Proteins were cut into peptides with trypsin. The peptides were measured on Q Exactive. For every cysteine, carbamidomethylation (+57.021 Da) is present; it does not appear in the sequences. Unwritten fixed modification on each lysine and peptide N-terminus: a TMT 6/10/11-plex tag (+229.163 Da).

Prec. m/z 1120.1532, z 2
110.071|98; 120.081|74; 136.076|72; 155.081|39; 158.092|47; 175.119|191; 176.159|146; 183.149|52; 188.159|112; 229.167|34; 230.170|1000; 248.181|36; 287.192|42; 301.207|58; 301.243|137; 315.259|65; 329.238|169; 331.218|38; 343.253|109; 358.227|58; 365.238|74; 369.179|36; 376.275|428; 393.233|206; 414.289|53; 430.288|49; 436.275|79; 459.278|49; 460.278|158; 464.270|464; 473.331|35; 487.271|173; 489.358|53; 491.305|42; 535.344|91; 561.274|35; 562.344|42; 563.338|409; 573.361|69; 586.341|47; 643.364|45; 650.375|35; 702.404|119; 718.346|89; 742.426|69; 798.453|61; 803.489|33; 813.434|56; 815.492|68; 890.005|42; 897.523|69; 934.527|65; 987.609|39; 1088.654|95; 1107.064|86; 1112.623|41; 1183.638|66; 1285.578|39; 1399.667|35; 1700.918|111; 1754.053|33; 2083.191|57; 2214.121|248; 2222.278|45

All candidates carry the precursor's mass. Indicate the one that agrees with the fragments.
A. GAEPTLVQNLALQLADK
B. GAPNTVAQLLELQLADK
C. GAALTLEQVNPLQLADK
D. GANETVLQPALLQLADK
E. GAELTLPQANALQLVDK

Answer: A

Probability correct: 99%
Identified fragments:
cleaved tag	230.17
b1	287.19
b2	358.23
y1	376.28
a3	459.28
b3	487.27
y2	491.31
y3	562.34
b6	798.45
y5	803.49
b7	897.52
y7	987.61